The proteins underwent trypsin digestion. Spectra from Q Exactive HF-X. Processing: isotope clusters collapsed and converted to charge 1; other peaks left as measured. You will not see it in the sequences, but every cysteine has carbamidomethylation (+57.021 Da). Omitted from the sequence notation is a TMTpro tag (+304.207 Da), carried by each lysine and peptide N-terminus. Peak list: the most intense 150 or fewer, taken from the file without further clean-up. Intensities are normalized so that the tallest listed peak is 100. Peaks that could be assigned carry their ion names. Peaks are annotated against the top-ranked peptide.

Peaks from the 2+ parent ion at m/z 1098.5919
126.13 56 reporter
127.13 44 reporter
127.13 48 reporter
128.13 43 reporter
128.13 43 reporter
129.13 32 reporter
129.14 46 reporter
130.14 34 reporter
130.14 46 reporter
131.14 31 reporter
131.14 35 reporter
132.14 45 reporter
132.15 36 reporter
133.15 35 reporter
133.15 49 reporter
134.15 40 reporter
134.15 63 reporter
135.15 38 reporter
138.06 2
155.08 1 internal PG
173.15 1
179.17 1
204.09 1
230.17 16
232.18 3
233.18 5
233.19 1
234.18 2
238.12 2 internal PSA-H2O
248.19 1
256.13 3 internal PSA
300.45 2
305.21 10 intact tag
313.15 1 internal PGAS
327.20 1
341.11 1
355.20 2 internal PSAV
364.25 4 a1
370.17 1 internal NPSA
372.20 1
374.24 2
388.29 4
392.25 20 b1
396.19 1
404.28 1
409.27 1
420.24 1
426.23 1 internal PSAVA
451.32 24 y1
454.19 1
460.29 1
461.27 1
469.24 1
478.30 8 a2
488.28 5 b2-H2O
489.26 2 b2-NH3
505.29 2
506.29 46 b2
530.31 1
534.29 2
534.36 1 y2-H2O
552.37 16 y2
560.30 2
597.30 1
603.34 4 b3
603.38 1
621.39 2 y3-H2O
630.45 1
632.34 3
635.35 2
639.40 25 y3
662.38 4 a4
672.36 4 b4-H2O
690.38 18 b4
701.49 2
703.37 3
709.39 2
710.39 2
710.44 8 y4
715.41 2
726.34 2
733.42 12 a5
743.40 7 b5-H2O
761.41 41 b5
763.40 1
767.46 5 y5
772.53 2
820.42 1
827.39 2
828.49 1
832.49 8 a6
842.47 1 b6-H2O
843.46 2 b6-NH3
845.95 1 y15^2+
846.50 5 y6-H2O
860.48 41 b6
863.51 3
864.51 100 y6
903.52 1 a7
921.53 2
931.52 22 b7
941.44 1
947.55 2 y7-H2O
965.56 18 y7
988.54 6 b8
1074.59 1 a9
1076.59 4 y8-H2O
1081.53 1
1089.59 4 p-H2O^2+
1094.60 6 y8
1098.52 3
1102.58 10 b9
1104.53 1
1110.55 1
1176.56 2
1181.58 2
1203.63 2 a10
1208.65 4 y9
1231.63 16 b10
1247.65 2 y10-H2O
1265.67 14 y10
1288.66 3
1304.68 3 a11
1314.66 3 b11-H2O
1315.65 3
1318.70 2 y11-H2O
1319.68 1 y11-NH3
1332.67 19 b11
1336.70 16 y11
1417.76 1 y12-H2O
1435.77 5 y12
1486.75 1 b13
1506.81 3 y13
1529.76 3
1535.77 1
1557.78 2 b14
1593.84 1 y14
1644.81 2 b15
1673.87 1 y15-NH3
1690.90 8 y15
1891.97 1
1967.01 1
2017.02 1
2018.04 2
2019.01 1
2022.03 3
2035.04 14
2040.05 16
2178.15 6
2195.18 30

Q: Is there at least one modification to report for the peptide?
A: Modifications to report: none.

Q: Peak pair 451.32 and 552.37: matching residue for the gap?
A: Observed difference: 101.05. Matching residue: threonine (T). Residue mass: 101.05.

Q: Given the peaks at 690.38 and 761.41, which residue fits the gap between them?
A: The difference is 71.03, which corresponds to alanine (A), residue mass 71.04.

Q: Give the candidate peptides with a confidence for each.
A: SNPSAVAGNETPGASTK
Confidence in the match: near certain, 99%

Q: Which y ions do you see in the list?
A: y1, y2, y3, y4, y5, y6, y7, y8, y9, y10, y11, y12, y13, y14 and y15.

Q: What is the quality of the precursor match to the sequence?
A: The theoretical value, m/z 1098.5912, yields a relative error of +0.6 ppm.

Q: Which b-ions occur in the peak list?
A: b1, b2, b3, b4, b5, b6, b7, b8, b9, b10, b11, b13, b14 and b15.

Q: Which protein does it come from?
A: Tight junction protein 2 (TJP2, Q9UDY2), residues 1017 to 1033.